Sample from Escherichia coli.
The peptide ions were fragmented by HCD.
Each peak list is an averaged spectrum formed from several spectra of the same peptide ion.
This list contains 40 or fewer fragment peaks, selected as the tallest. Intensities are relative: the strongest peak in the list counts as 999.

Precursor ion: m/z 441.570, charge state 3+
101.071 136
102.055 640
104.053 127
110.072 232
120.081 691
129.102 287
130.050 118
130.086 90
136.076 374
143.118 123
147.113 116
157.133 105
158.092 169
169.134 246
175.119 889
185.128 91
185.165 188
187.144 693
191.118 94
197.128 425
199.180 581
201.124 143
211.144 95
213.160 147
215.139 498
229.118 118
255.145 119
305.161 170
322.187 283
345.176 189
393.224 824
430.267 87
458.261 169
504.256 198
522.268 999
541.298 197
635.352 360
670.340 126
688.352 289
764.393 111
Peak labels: 102.06 [immonium E]; 120.08 [immonium F]; 158.09 [y(1)-NH3]; 175.12 [y(1)]; 187.14 [int(IT-CO)]; 197.13 [int(IT-H2O)]; 201.12 [int(DI-CO)]; 215.14 [int(IT)]; 229.12 [int(DI)]; 305.16 [y(2)-NH3]; 322.19 [y(2)]; 345.18 [b(3)]; 393.22 [y(3)]; 430.27 [a(4)]; 458.26 [b(4)]; 504.26 [y(4)-H2O]; 522.27 [y(4)]; 541.30 [b(5)-H2O]; 635.35 [y(5)]; 670.34 [b(6)-H2O]; 688.35 [b(6)]; 764.39 [y(6)]
Peptide: KTDITELEAFR
Est. probability: 99%
PTMs: none; Molecular formula: C58H95N15O20; Theoretical neutral mass: 1321.6878 Da; Backbone bonds with an ion: 8 of 10; From protein: Dihydrolipoyllysine-residue acetyltransferase component of pyruvate dehydrogenase complex (aceF, P06959); Location: 431-441